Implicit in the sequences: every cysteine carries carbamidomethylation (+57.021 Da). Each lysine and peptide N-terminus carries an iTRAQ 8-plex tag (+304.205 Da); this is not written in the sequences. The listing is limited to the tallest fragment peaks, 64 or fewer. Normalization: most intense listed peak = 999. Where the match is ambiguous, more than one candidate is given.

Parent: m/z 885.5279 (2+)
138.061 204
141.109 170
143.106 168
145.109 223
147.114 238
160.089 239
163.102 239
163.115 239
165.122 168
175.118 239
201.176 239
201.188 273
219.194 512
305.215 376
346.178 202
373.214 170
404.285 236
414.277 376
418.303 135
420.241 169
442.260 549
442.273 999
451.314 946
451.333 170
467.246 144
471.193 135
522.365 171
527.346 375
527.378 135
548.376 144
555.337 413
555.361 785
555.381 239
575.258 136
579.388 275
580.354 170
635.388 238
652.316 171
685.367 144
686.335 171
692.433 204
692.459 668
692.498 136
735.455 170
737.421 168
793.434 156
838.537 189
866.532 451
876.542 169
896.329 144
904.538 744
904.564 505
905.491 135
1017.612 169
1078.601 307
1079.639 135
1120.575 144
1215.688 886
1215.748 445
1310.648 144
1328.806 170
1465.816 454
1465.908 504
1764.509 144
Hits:
1. HLPTLPN[Deamidated]LGAK: 98%
Theoretical neutral mass: 1769.0661 Da; Mass error: -14.0 ppm; Explained intensity: 39%; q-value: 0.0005; Measured neutral mass: 1769.041 Da
Ion assignments: y1 = 451.314, y2 = 522.365, y3 = 579.388, y4 = 692.459, y6 = 904.538, y7 = 1017.612, y9 = 1215.748, y10 = 1328.806, b1 = 442.273, b2 = 555.361, b5 = 866.532, b7 = 1078.601, b4-H2O = 735.455, a1 = 414.277, p-H2O^2 = 876.542, intact tag = 305.215

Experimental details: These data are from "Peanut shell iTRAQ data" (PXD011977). The sample was taken from Arachis hypogaea. Sample details: run type: fraction series; material: shell; extract: high-pH reversed-phase peptide fraction; itraq channels: mixed treatment conditions. The digesting enzyme was trypsin. Instrument of acquisition: TripleTOF 5600.